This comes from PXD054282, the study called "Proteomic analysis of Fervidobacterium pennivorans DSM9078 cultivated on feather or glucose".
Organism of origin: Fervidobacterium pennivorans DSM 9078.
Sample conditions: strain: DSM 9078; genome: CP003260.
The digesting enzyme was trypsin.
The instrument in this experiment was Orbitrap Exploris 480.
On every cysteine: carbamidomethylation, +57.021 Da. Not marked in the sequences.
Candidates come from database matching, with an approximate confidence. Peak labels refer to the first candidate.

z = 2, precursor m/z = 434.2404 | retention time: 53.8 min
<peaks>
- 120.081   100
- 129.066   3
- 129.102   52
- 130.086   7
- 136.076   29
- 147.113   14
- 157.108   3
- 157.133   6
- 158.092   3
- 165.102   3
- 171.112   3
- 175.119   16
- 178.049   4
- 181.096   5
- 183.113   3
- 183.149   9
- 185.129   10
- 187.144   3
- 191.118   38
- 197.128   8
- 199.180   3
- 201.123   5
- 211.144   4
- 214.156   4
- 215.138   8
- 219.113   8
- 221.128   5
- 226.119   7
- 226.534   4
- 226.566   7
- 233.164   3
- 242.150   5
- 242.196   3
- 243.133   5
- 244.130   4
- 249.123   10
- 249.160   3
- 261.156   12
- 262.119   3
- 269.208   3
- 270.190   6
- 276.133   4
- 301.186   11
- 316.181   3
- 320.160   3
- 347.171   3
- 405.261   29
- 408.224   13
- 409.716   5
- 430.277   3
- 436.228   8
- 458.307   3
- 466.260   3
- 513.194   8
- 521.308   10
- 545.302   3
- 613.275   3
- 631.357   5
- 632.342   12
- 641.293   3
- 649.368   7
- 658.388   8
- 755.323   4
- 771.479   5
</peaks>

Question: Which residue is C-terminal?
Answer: Residue: lysine (K).

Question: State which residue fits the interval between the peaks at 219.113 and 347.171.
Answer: Between the peaks lies a gap of 128.058, matching glutamine (Q), for which the residue mass is 128.059.

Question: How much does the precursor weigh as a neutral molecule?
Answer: Computed: 866.466 Da. Method: (m/z − 1.00728) × 2.

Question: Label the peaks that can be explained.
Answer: 147.113 = y1, 261.156 = y2, 408.224 = y3, 521.308 = y4, 649.368 = y5, 219.113 = b2, 347.171 = b3, 129.102 = y1-H2O, 130.086 = y1-NH3, 244.130 = y2-NH3, 632.342 = y5-NH3, 191.118 = a2, 120.081 = immonium F

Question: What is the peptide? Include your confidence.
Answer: AFQIFNK
Assignment confidence: 99%